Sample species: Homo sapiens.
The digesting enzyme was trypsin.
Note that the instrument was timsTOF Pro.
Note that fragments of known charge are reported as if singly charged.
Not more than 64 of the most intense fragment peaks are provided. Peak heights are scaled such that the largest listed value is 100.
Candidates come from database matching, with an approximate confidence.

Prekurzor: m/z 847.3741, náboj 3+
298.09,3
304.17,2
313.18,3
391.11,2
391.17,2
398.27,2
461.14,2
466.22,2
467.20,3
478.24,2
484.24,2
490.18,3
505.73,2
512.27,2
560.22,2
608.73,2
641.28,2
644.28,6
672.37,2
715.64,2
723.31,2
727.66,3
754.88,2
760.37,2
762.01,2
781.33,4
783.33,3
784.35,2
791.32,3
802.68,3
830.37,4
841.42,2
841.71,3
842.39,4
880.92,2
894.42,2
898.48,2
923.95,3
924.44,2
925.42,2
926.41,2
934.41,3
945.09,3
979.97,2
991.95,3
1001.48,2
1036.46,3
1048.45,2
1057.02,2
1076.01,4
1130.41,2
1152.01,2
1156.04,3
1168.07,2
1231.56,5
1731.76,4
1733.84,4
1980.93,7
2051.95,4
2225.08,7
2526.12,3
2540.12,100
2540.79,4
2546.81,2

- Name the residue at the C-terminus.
  Lysine (K)

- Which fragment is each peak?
  484.24 [y4], 644.28 [y5], 781.33 [y6], 391.17 [y6++], 894.42 [y7], 641.28 [y10++], 830.37 [y14++], 934.41 [y16++], 1980.93 [y17], 2051.95 [y18], 1076.01 [y19++], 1156.04 [y20++], 560.22 [b5], 723.31 [b13++], 466.22 [y4-H2O], 925.42 [y16-H2O++], 841.71 [prec-NH3+++], 2540.12 [prec]

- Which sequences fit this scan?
  NDC(cam)VALHASSGFWSNIHC(cam)SSYK
Match confidence: 0.99

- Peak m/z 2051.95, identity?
  Ion y18 is the peak at m/z 2051.95: the last 18 residues (ALHASSGFWSNIHCSSYK), charge 1+.

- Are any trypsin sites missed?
  Missed cleavages: none.

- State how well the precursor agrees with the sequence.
  The error is -0.2 ppm, given a calculated m/z of 847.3742.